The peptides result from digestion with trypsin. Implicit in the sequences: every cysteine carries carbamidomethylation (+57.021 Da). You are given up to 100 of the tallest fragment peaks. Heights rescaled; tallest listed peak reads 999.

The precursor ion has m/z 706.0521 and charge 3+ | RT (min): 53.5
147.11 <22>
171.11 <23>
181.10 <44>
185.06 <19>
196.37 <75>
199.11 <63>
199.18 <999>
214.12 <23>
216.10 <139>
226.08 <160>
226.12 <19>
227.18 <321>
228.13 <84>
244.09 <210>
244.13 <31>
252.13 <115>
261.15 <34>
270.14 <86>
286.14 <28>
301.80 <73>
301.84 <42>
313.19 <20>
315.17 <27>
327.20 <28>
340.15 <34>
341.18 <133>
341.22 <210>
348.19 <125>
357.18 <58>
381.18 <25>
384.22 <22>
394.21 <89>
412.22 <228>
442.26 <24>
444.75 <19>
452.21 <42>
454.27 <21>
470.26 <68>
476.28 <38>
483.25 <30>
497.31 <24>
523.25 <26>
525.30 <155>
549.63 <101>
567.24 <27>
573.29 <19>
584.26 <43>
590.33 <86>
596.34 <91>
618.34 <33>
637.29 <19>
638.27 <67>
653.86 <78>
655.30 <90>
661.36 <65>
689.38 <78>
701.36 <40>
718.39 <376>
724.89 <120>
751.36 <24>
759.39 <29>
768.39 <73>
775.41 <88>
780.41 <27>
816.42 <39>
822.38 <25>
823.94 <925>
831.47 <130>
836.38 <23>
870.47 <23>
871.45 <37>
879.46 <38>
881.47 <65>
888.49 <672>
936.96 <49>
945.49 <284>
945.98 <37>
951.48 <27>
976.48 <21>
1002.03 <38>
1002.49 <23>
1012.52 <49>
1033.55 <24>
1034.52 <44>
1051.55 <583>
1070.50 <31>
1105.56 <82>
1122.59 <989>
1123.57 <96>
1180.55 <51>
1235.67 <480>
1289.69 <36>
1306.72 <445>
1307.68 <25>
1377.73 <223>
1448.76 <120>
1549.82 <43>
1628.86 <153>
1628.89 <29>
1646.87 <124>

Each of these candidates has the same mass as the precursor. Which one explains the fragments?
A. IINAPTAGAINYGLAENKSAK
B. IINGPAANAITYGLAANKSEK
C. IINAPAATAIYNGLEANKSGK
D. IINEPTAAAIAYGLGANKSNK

Choose D, IINEPTAAAIAYGLGANKSNK.

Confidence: near certain
Labelled peaks:
147.11 y1 +K
261.15 y2 +N
348.19 y3 +S
476.28 y4 +K
590.33 y5 +N
661.36 y6 +A
718.39 y7 +G
831.47 y8 +L
888.49 y9 +G
444.75 y9++
1051.55 y10 +Y
1122.59 y11 +A
1235.67 y12 +I
618.34 y12++
1306.72 y13 +A
653.86 y13++
1377.73 y14 +A
689.38 y14++
1448.76 y15 +A
724.89 y15++
1549.82 y16 +T
775.41 y16++
1646.87 y17 +P
823.94 y17++
945.49 y19++ +NE
1002.03 y20++ +I
227.18 b2 +II
341.22 b3 +N
470.26 b4 +E
881.47 b9
244.13 y2-NH3
701.36 y7-NH3
870.47 y9-H2O
871.45 y9-NH3
1033.55 y10-H2O
1034.52 y10-NH3
1105.56 y11-NH3
1289.69 y13-NH3
1628.86 y17-H2O
879.46 y18-H2O++
936.96 y19-NH3++
199.18 a2
442.26 a4
171.11 int. GL
181.10 int. PT-H2O
199.11 int. PT
214.12 int. AAA
216.10 int. NE-CO
226.08 int. NE-H2O
228.13 int. IN
244.09 int. NE
252.13 int. PTA-H2O
270.14 int. PTA
315.17 int. TAAA
327.20 int. AAAI
341.18 int. PTAA
357.18 int. INE
412.22 int. PTAAA
525.30 int. PTAAAI